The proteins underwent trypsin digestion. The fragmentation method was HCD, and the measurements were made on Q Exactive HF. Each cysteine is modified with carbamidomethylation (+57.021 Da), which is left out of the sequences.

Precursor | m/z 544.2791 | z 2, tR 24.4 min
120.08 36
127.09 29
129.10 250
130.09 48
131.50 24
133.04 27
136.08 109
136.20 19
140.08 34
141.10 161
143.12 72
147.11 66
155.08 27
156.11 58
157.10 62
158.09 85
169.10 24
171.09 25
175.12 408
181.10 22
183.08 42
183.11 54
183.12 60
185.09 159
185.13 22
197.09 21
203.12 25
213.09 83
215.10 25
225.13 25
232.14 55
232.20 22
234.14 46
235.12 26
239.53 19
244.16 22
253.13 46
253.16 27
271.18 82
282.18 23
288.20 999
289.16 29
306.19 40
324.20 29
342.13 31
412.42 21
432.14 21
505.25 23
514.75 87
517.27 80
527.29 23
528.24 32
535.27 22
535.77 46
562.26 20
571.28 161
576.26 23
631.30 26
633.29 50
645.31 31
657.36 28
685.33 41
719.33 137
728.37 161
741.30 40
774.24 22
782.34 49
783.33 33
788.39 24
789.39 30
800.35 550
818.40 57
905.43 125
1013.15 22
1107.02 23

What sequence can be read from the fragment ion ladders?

With m/z 544.2791 and charge 2+, the precursor has a neutral mass of 1086.544 Da.

y ions read from the C-terminal end; the starting point is water plus a proton (19.018):
y1 175.12: +156.10 = R
y2 288.20: +113.08 = L/I
y4 517.27: +229.07 = a gap that fits D + N (order open)
y6 719.33: +202.06 = a gap that fits A + M, or D + S (order open)
y7 818.40: +99.07 = V
y8 905.43: +87.03 = S
Remainder from the last y ion to MH+: 182.12 = R with the terminal +26.02

b ladder, starting at 1.007 for a proton, read from the N-terminus:
b1 183.12: +182.11 = R with the terminal +26.02
b(n) 571.28: +388.16 = a gap that this step does not resolve
b(n) 685.33: +114.05 = N
b(n) 800.35: +115.02 = D
Taking water and the last b ion from MH+ leaves 269.19 = a gap that fits L/I + R (order open)

These singly charged ions give only part of the sequence: [Delta:H(2)C(2)]-RSV<202.06>NDLR. L = Leu or Ile.

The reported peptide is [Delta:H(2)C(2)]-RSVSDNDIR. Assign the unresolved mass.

SD accounts for the 202.06 gap (calc. 202.059).
The whole peptide comes to 1086.542 Da, against 1086.544 measured.

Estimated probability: 0.85
Interpreted peaks: 158.09 y1-17 | 175.12 y1 | 183.12 b1 | 253.13 b2-17 | 271.18 y2-17 | 288.20 y2 | 432.14 int(SDND) | 517.27 y4 | 535.27 precursor-18^2+ | 535.77 precursor-17^2+ | 571.28 b5 | 685.33 b6 | 719.33 y6 | 782.34 b7-18 | 783.33 b7-17 | 800.35 b7 | 818.40 y7 | 905.43 y8